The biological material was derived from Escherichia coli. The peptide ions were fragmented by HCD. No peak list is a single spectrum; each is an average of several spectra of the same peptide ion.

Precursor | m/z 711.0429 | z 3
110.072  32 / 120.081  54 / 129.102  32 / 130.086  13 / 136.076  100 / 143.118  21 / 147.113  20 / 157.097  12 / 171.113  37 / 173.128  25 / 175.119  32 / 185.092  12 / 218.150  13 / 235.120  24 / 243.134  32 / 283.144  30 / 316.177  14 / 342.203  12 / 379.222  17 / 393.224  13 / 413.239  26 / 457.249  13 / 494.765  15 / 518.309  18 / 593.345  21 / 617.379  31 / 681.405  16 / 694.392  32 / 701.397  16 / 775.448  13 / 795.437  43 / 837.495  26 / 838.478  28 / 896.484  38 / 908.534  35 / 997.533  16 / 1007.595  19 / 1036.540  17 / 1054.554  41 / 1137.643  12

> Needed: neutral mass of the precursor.
2130.107 Da [(m/z − 1.00728) × 3].

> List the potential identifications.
{"HPVIAVTGSSGAGTTTTSLAFR": "99%"}

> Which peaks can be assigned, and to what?
110.072  Imm-H
120.081  Imm-F
143.118  AV-CO internal
171.113  AV internal
175.119  y1
235.120  b2
316.177  b3-H2O
379.222  b8-H2O++
393.224  y3
494.765  b11-H2O++
518.309  b5
593.345  y5
617.379  b6
694.392  y6
775.448  b8
795.437  y7
896.484  y8
997.533  y9
1036.540  y10-H2O
1054.554  y10

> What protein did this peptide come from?
Probable phosphoribulokinase (prkB, P0AEX5), residues 5 to 26.